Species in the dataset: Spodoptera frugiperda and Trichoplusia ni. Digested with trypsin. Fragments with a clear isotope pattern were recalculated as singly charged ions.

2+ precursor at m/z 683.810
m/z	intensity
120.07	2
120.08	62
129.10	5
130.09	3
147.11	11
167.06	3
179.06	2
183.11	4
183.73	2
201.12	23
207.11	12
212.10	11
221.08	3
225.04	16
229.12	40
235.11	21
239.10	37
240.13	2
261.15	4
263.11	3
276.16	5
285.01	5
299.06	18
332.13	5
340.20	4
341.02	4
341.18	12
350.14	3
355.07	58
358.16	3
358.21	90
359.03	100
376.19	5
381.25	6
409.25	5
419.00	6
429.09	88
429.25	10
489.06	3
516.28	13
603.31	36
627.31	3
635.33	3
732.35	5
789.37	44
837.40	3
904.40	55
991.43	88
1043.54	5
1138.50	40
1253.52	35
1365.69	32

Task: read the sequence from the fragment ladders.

In neutral form, the 2+ precursor at m/z 683.810 has a mass of 1365.605 Da.

y ions: C-terminus first, starting mass water plus a proton (19.018):
y1 147.11: +128.09 = K
y2 261.15: +114.04 = N
y3 358.21: +97.06 = P
y4 429.25: +71.04 = A
y5 516.28: +87.03 = S
y6 603.31: +87.03 = S
y7 732.35: +129.04 = E
y8 789.37: +57.02 = G
y9 904.40: +115.03 = D
y10 991.43: +87.03 = S
y11 1138.50: +147.07 = F
y12 1253.52: +115.02 = D
Mass difference, last y ion to MH+: 113.09 = L/I

b series read N-terminus first; origin at a proton (1.007):
b2 229.12: +228.11 = a gap that could be D + L/I, or E + V, or M + P
b3 376.19: +147.07 = F

LDFSDGESSAPNK matches; calculated mass 1365.605 Da. These steps cannot tell L from I.

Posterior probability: 99%
Peak assignments: 120.08 imm(F); 129.10 y1-H2O+; 130.09 y1-NH3+; 147.11 y1+; 201.12 a2+; 207.11 int. FS-CO; 212.10 int. PN; 229.12 b2+; 235.11 int. FS; 261.15 y2+; 332.13 int. DFS-H2O; 340.20 y3-H2O+; 341.18 y3-NH3+; 350.14 int. DFS; 358.16 y7-NH3++; 358.21 y3+; 376.19 b3+; 429.25 y4+; 516.28 y5+; 603.31 y6+; 732.35 y7+; 789.37 y8+; 904.40 y9+; 991.43 y10+; 1138.50 y11+; 1253.52 y12+